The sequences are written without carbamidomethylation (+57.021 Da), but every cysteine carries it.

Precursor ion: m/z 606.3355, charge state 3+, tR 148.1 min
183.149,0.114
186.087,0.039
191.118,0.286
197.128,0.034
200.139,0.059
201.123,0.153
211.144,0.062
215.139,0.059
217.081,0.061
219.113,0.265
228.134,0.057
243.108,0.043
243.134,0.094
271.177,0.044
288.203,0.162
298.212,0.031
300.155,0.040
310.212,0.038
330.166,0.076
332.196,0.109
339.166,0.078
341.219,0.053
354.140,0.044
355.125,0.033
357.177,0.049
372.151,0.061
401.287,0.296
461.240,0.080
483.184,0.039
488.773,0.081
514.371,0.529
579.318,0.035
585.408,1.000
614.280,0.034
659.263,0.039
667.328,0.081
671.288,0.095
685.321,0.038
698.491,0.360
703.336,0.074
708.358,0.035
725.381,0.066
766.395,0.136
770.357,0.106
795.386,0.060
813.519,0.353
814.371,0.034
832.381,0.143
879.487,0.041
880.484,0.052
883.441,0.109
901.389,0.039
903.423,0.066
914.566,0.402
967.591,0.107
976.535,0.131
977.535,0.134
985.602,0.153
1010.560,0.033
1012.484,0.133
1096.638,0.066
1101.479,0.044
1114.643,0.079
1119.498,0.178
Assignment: AFLQ(deam)GGQEATDIALLLR, probability 0.95; or AFLQGGQ(deam)EATDIALLLR, probability 0.05
Chemical formula: C81H133N21O26; Explained intensity: 71%; Backbone bonds with an ion: 12 of 16; From protein: Dynactin subunit 1 (DCTN1, Q14203); Protein's organism: Homo sapiens; Residues the ladder does not order: A1-F2, G5-Q7, L16-R17
Fragment matches for the leading candidate: 186.09 GQ internal, 191.12 a2, 215.14 LQ(deam)-CO internal, 217.08 TD internal, 219.11 b2, 243.11 GGQ internal, 243.13 LQ(deam) internal, 271.18 y2-NH3, 288.20 y2, 298.21 IAL internal, 300.16 LQ(deam)G internal, 330.17 TDI internal, 332.20 b3, 357.18 LQ(deam)GG internal, 372.15 Q(deam)GGQ internal, 401.29 y3, 461.24 b4, 514.37 y4, 585.41 y5, 698.49 y6, 703.34 b7, 813.52 y7, 814.37 b8-H2O, 832.38 b8, 903.42 b9, 914.57 y8, 967.59 y9-H2O, 985.60 y9, 1096.64 y10-H2O, 1101.48 b11-H2O, 1114.64 y10, 1119.50 b11

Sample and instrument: This one is from Homo sapiens. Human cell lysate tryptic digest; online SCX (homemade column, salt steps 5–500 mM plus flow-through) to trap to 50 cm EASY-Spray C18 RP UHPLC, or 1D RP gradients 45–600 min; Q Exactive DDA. Recorded for this sample: run type: fraction series; material: cell lysate tryptic digest; method: 2D SCX-RP UHPLC-MS/MS, long gradients; fraction: SCX 20 mM salt step. The digestion used trypsin. For these spectra the fragmentation method was HCD.